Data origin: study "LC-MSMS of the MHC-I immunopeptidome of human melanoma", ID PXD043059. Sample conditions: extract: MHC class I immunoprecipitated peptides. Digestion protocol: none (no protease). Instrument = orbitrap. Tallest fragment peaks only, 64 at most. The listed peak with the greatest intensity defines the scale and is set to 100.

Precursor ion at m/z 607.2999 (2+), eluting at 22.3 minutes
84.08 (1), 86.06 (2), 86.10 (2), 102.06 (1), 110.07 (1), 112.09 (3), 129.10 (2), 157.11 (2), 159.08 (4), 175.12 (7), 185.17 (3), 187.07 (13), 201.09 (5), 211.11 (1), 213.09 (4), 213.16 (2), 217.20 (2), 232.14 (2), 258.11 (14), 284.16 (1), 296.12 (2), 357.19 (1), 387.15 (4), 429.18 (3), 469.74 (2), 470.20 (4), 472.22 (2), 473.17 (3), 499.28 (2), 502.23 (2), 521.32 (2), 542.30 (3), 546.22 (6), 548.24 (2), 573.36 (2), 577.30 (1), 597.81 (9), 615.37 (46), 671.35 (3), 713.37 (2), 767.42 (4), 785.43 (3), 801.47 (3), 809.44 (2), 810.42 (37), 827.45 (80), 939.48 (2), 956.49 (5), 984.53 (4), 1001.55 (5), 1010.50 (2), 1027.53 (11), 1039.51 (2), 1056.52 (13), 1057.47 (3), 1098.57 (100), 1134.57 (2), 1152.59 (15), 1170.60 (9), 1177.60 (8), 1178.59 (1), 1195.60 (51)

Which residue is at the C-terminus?
R (arginine).

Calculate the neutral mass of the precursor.
Applying (m/z − 1.00728) × 2 yields 1212.585 Da.

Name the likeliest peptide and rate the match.
DAAEPDVQRGR
Assignment confidence: 99%

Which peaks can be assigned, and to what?
102.06 [E immonium], 112.09 [R-NH3 immonium], 157.11 [y1-H2O], 159.08 [a2], 175.12 [y1], 187.07 [b2], 201.09 [int. AE], 213.09 [int. PD], 232.14 [y2], 258.11 [b3], 357.19 [y6-NH3++], 387.15 [b4], 469.74 [y8-H2O++], 499.28 [y4-NH3], 615.37 [y5], 713.37 [y6-NH3], 809.44 [y7-H2O], 810.42 [y7-NH3], 827.45 [y7], 956.49 [y8], 1010.50 [y9-NH3], 1027.53 [y9], 1098.57 [y10]